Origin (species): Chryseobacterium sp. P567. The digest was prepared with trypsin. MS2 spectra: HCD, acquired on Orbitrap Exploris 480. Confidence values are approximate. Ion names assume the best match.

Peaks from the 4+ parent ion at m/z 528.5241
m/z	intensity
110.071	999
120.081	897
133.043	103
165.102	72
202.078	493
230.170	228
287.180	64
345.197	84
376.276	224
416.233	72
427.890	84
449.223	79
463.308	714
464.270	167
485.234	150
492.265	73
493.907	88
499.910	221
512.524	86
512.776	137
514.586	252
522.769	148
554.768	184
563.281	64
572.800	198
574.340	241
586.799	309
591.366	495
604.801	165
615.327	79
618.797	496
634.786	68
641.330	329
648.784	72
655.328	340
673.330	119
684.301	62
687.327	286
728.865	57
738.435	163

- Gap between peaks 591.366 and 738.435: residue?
  It works out to 147.069, which fits phenylalanine (F) (residue mass 147.068).

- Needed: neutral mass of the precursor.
  Multiplying (m/z − 1.00728) by 4 gives a neutral mass of 2110.067 Da.

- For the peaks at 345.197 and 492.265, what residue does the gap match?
  The spacing of 147.068 matches phenylalanine (F), whose residue mass is 147.068.

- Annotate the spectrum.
  110.07  H immonium
120.08  F immonium
463.31  y2
618.80  b8(2+)
591.37  y3
687.33  b9(2+)
574.34  y3-NH3
230.17  cleaved tag
376.28  y1
554.77  b7(2+)
464.27  a2
738.44  y4
512.78  precursor-CH4SO(4+) iso1
512.52  precursor-CH4SO(4+)
345.20  b1
615.33  y8(2+)
492.27  b2
287.18  y3-H2O(2+)

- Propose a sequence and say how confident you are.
    (tmt)-DFM(ox)SRPEQHFQSK(tmt) (prob. 0.99)

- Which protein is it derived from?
  YokE-like PH domain-containing protein (EU348_15935, A0A411DQD7, Chryseobacterium indologenes), residues 129 to 141.

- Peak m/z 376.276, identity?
  The signal at m/z 376.276 is annotated y1: the last residue (K), charge 1+.

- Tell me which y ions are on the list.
  y1, y2, y3, y4 and y8.